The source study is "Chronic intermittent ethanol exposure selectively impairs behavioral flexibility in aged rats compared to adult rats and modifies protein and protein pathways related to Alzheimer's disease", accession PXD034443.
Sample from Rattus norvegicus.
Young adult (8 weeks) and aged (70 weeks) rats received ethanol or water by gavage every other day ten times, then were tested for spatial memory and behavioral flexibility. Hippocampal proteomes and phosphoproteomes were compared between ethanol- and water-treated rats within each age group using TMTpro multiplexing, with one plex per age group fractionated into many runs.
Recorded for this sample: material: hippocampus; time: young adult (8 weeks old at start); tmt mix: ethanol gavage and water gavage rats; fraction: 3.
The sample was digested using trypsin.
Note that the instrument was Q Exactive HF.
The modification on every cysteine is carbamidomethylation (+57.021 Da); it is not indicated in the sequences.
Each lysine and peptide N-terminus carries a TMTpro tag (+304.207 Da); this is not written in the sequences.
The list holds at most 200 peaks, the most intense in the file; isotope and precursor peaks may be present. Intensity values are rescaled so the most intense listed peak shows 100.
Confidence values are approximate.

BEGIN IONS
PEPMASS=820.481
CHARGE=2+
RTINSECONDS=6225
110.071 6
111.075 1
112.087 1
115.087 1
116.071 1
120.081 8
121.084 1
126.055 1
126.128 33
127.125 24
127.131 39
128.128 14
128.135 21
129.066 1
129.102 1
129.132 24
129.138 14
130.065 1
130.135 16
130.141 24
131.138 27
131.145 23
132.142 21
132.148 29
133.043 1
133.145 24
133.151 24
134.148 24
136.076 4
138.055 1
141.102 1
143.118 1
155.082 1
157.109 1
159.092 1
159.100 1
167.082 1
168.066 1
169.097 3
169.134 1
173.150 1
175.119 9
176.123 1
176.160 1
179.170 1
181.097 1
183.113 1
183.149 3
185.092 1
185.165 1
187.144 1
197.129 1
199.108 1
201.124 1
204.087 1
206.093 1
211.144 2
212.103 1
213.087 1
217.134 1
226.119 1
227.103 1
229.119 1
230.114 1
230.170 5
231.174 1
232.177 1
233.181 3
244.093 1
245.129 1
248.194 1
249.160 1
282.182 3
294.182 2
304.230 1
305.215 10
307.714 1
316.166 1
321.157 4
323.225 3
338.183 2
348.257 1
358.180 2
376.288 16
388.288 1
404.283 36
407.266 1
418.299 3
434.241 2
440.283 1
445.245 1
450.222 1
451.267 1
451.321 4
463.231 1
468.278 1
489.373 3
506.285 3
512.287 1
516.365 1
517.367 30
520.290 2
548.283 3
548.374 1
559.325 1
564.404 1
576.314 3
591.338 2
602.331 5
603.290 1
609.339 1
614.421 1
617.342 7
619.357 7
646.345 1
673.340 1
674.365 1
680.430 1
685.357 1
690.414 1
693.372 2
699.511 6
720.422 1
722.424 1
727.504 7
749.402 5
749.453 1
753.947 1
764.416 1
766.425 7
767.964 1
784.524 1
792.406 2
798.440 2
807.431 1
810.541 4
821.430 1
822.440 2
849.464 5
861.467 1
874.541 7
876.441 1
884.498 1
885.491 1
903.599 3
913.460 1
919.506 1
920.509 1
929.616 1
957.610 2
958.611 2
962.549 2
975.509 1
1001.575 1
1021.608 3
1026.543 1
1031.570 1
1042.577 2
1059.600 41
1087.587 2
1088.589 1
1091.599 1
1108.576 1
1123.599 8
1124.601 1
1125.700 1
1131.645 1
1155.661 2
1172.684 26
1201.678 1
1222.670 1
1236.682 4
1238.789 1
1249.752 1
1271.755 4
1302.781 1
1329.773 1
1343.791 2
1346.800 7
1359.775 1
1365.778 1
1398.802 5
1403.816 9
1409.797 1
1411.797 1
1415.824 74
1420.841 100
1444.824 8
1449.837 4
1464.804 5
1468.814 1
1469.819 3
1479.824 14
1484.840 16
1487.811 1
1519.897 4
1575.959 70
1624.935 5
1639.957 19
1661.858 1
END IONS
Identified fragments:
175.119: y1 +R
338.183: y2 +Y
451.267: y3 +L
619.357: y5 +PA
766.425: y6 +F
913.460: y7 +M(ox)
1026.543: y8 +I
1123.599: y9 +P
1236.682: y10 +L
404.283: b1 +V
517.367: b2 +L
614.421: b3 +P
727.504: b4 +I
874.541: b5 +M(ox)
1021.608: b6 +F
1302.781: b9 +PAL
157.109: y1-H2O
321.157: y2-NH3
434.241: y3-NH3
602.331: y5-NH3
749.402: y6-NH3
849.464: y7-CH4SO
962.549: y8-CH4SO
1059.600: y9-CH4SO
1172.684: y10-CH4SO
810.541: b5-CH4SO
957.610: b6-CH4SO
1125.700: b8-CH4SO
1238.789: b9-CH4SO
376.288: a1
489.373: a2
699.511: a4
1639.957: precursor
282.182: int(PAL)
316.166: int(FPA)
358.180: int(PIM(ox))
445.245: int(PALY)
673.340: int(PIM(ox)FPA)
112.087: imm. R-NH3
120.081: imm. F
136.076: imm. Y
305.215: intact tag
126.128: tag reporter
127.125: tag reporter
127.131: tag reporter
128.128: tag reporter
128.135: tag reporter
129.132: tag reporter
129.138: tag reporter
130.135: tag reporter
130.141: tag reporter
131.138: tag reporter
131.145: tag reporter
132.142: tag reporter
132.148: tag reporter
133.145: tag reporter
133.151: tag reporter
134.148: tag reporter
121.084: imm. F iso1
176.123: y1 iso1
958.611: b6-CH4SO iso1
1124.601: y9 iso1
Shortlist: {"VLPIM(ox)FPALYR": "99%"}
PTMs: oxidation on M5; Theoretical neutral mass: 1638.9492 Da; Matched intensity: 59%; Bond coverage: 9 of 10; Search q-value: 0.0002; Protein: Serine/threonine-protein phosphatase 2A 56 kDa regulatory subunit (Ppp2r5d, A0A8I6A6K6); Stretches of unproven order: P7-A8